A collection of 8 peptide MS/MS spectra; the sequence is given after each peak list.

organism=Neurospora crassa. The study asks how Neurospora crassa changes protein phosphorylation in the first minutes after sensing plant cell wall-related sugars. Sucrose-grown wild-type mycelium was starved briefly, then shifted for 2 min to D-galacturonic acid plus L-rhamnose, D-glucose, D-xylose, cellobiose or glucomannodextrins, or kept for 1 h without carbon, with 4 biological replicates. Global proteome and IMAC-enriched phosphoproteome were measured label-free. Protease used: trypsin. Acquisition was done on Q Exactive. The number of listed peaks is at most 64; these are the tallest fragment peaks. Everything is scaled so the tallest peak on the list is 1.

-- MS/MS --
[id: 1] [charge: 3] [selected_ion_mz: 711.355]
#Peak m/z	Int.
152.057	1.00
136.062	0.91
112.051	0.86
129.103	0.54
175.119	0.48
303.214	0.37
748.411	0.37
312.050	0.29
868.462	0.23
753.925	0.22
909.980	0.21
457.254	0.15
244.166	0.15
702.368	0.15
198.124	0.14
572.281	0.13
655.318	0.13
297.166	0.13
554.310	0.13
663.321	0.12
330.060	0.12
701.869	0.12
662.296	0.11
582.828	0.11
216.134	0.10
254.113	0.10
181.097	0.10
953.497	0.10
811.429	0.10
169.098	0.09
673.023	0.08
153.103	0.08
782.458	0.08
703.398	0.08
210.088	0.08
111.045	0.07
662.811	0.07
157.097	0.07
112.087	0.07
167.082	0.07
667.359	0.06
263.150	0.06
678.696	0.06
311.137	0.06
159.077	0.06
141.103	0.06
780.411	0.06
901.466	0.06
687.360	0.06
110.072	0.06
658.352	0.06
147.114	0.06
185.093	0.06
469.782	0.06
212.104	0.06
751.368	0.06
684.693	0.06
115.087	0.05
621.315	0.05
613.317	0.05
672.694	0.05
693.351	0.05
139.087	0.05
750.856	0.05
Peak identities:
  112.087 immonium R-NH3
  175.119 y1
  198.124 b2-H2O
  216.134 b2
  303.214 y2
  469.782 y8++
  582.828 y10++
  678.696 precursor-H3PO4+++
  703.398 y12++
  753.925 y13++
  782.458 y7
  811.429 y14++
  868.462 y15++
  909.980 y16-H3PO4++
  953.497 y17-H3PO4++
Leading candidate: KST[Phospho]NDTIQPERPGVPEKR [95%]
Intensity explained: 24%
Protein: DUF2406 domain-containing protein (NCU09108, V5IPM0)
Species: Neurospora crassa
Order taken from the database: K1-S2, I7-Q8, P9-E10, P12-E16

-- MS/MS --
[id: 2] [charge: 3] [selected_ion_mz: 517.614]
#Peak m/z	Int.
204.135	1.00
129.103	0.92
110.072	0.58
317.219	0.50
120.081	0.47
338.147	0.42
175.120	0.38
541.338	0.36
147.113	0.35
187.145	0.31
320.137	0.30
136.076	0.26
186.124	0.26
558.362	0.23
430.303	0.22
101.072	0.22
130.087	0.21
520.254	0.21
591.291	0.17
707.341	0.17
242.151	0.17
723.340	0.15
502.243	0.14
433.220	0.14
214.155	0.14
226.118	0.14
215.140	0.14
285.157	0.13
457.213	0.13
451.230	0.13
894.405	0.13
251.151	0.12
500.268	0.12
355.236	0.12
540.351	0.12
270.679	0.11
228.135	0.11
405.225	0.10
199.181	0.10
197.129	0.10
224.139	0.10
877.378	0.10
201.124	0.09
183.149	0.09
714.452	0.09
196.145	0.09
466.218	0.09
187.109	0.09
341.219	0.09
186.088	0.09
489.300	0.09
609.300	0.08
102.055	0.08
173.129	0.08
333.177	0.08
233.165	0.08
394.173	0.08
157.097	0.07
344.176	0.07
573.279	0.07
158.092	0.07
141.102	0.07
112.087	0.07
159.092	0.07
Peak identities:
  101.072 immonium Q
  102.055 a1
  110.072 immonium H
  129.103 y1-H2O
  130.087 y1-NH3
  147.113 y1
  157.097 int(GV)
  158.092 int(AN-CO)
  173.129 int(LS-CO)
  186.088 int(AN)
  186.124 y2-H2O
  187.109 y2-NH3
  201.124 int(LS)
  204.135 y2
  214.155 int(QL-CO)
  226.118 b4++
  228.135 int(VQ)
  242.151 int(QL)
  251.151 int(HL)
  285.157 int(GVQ)
  317.219 y3
  320.137 b3-H2O
  338.147 b3
  341.219 int(VQL)
  355.236 int(QLI)
  430.303 y4
  433.220 b4-H2O
  451.230 b4
  520.254 b5-H2O
  541.338 y5-NH3
  558.362 y5
  591.291 b6-H2O
  609.300 b6
  714.452 y7
  723.340 b7
  877.378 b9-NH3
  894.405 b9
Leading candidate: EAHLSANNGVQLIGK [99%]
Intensity explained: 69%
Protein: Replication protein A-3 (rpa-3, A3RNI2)
Species: Neurospora crassa
Order taken from the database: E1-H3, S5-A6

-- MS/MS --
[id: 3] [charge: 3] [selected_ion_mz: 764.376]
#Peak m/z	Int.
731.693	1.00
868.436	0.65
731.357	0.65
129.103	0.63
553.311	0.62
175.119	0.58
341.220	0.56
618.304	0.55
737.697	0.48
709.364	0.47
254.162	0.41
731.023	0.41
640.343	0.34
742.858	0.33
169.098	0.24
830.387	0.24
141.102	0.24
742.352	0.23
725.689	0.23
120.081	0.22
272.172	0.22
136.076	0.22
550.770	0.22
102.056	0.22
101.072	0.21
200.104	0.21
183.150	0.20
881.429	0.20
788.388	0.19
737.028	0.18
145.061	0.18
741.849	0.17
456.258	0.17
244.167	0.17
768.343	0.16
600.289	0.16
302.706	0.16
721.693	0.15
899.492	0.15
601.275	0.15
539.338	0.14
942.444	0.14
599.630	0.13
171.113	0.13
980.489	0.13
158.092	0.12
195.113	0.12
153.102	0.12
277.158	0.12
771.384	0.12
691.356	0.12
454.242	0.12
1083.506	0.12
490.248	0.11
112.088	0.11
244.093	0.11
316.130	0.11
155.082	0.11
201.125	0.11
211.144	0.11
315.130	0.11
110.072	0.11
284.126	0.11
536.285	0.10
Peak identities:
  101.072 immonium Q
  112.088 immonium R-NH3
  120.081 immonium F
  158.092 y1-NH3
  175.119 y1
  254.162 b2
  277.158 y5++
  315.130 int(AQD)
  456.258 y4
  536.285 y5-NH3
  553.311 y5
  640.343 y6
  768.343 b6
  771.384 y7
  868.436 y8
  881.429 b7
  980.489 b8
Leading candidate: RPS[Phospho]SFILVAQDQPMSPPPSR with an M+1 precursor [90%]
Intensity explained: 28%
Order taken from the database: R1-P2, S3-I6, A9-Q12, P17-S19

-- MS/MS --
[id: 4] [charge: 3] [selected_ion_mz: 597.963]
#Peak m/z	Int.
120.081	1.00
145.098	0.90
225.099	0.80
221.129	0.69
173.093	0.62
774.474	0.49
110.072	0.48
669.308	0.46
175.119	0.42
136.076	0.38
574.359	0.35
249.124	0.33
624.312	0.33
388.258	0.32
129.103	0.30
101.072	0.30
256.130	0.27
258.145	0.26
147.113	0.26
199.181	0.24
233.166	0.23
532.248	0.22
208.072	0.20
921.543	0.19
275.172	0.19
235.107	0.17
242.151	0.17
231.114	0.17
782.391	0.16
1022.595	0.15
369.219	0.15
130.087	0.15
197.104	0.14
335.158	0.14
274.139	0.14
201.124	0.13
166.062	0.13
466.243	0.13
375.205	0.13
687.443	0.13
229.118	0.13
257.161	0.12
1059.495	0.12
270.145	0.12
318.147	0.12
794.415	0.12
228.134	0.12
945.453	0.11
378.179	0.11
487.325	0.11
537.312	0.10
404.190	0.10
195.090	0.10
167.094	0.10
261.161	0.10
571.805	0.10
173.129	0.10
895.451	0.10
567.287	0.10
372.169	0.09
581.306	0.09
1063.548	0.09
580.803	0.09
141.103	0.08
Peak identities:
  101.072 immonium Q
  110.072 immonium H
  120.081 immonium F
  136.076 immonium Y
  175.119 y1
  197.104 a2
  225.099 b2
  335.158 y5++
  372.169 b3
  375.205 int(FLN)
  404.190 y3
  532.248 y4
  669.308 y5
  782.391 y6
  945.453 y7
  1059.495 y8
Leading candidate: SHFTFLNYLHQNDR [90%]
Intensity explained: 34%
Protein: L-ornithine N(5)-monooxygenase (NCU07117, V5IKK3)
Species: Neurospora crassa
Order taken from the database: S1-H2, T4-L6, N12-D13

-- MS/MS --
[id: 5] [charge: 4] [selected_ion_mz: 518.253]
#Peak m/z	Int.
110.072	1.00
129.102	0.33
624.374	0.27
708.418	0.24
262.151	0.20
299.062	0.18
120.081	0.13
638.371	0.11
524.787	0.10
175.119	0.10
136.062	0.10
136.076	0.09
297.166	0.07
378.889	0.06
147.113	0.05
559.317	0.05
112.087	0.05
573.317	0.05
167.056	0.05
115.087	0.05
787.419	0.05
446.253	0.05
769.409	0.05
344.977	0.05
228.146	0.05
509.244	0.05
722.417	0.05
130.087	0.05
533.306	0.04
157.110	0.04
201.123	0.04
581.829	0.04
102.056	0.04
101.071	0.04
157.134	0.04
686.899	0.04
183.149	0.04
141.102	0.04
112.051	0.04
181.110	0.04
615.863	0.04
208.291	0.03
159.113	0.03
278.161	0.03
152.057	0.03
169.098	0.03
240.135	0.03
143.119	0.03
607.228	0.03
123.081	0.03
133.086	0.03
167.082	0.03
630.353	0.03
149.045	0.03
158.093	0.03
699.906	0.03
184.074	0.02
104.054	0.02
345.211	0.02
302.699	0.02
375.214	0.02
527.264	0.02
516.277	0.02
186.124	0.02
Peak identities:
  102.056 immonium E
  110.072 immonium H
  112.087 immonium R-NH3
  157.110 y1-H2O
  158.093 y1-NH3
  175.119 y1
  228.146 b2
  262.151 y2
  297.166 b3-H3PO4
  509.244 b13+++
  516.277 y9-NH3++
  524.787 y9++
  607.228 b5
Leading candidate: RAS[Phospho]PDASEKPLRHPADSR [90%]
Intensity explained: 37%
Protein: VOC domain-containing protein (NCU02429, Q7S3Y0)
Species: Neurospora crassa
Order taken from the database: R1-A2, S3-D5, A6-K9, P10-H13, P14-D16

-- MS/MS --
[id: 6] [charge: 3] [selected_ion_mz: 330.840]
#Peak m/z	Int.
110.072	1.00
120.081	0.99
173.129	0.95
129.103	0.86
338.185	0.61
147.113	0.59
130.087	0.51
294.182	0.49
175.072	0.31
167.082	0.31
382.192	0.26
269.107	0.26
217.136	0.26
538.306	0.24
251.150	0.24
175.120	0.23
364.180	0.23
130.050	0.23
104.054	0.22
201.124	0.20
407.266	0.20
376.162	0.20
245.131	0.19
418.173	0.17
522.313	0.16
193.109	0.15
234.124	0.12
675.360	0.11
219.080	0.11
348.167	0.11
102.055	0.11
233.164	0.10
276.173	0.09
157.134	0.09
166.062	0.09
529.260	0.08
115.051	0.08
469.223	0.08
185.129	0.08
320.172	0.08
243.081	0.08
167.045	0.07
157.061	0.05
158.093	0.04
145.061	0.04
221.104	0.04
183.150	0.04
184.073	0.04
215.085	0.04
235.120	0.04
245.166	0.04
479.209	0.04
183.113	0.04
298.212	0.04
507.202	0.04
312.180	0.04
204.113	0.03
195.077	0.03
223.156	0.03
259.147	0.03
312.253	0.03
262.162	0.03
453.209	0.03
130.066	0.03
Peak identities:
  104.054 immonium M
  110.072 immonium H
  120.081 immonium F
  129.103 y1-H2O
  130.087 y1-NH3
  147.113 y1
  173.129 int(SL-CO)
  175.072 a2
  183.113 int(SL-H2O)
  201.124 int(SL)
  217.136 int(ML-CO)
  223.156 int(LH-CO)
  245.131 int(ML)
  251.150 int(LH)
  269.107 int(HM)
  276.173 y2-H2O
  294.182 y2
  338.185 y5++
  382.192 int(LHM)
  407.266 y3
  453.209 b4
  469.223 int(SLHM)
  529.260 int(HMLF)
  538.306 y4
  675.360 y5
Leading candidate: DSLHMLFK [99%]
Intensity explained: 72%
Protein: Coatomer subunit zeta (NCU02538, Q7SHS6)
Species: Neurospora crassa
Order taken from the database: D1-L3

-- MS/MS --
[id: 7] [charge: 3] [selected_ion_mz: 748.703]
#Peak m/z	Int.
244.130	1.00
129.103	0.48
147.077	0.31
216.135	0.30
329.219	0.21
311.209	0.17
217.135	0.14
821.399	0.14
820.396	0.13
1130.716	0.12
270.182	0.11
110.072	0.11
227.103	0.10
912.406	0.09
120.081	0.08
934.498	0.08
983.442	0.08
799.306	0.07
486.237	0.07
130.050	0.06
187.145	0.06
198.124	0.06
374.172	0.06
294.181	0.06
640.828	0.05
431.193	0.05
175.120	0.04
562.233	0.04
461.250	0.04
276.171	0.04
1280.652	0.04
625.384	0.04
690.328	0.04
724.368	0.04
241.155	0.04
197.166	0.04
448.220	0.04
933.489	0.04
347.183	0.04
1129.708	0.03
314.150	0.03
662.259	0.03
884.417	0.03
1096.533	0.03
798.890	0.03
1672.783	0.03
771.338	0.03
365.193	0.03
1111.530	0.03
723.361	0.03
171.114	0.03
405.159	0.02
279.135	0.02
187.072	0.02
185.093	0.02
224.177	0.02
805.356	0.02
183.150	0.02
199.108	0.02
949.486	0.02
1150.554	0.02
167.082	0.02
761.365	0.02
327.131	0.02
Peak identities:
  110.072 immonium H
  120.081 immonium F
  130.050 y1-NH3
  147.077 y1
  187.072 int(EG)
  198.124 b2-H2O
  199.108 b2-NH3
  216.135 b2
  227.103 y2-NH3
  244.130 y2
  311.209 b3-H2O
  329.219 b3
  374.172 int(PFE)
  405.159 int(PFC[Carbamidomethyl])
  431.193 int(PFEG)
  562.233 int(PFEGM)
  662.259 int(PFC[Carbamidomethyl]QE)
  805.356 y7
Leading candidate: SKLPFC[Carbamidomethyl]QEHLAKPFEGMPQ [90%]
Intensity explained: 50%
Protein: DUF636 domain-containing protein (NCU01424, Q1K6L7)
Species: Neurospora crassa
Order taken from the database: S1-K2, P4-K12, P13-M17

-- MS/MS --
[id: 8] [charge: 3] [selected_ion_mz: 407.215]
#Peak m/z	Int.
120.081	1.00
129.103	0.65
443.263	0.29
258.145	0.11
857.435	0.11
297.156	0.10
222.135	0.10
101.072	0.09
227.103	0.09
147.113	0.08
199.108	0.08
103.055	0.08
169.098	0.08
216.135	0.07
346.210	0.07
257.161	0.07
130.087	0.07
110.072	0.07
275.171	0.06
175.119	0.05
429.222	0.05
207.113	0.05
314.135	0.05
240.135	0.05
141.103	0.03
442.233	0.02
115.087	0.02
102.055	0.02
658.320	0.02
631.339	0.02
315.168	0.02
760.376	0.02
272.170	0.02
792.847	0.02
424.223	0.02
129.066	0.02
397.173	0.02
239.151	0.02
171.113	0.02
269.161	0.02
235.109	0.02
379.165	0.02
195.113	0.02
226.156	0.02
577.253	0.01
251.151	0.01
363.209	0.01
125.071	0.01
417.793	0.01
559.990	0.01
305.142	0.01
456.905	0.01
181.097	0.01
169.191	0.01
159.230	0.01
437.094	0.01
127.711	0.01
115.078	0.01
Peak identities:
  101.072 immonium Q
  102.055 immonium E
  120.081 immonium F
  129.103 y1-H2O
  130.087 y1-NH3
  141.103 int(PA-CO)
  147.113 y1
  169.098 int(PA)
  171.113 int(TP-CO)
  181.097 int(TP-H2O)
  199.108 int(TP)
  207.113 a2
  216.135 int(SK)
  222.135 y4++
  226.156 int(KP)
  227.103 int(PE)
  235.109 b2
  257.161 y2-H2O
  258.145 y2-NH3
  275.171 y2
  297.156 int(PAQ)
  314.135 int(PES)
  346.210 y3
  363.209 b3
  429.222 y8++
  442.233 int(SKPE)
  443.263 y4
  631.339 y6
  658.320 b6-H2O
  760.376 y7
  857.435 y8
Leading candidate: FSKPESTPAQK [99%]
Intensity explained: 86%
Protein: Mitochondrial import inner membrane translocase subunit tim50 (tim50, Q874C1)
Species: Neurospora crassa
Order taken from the database: F1-S2, S6-T7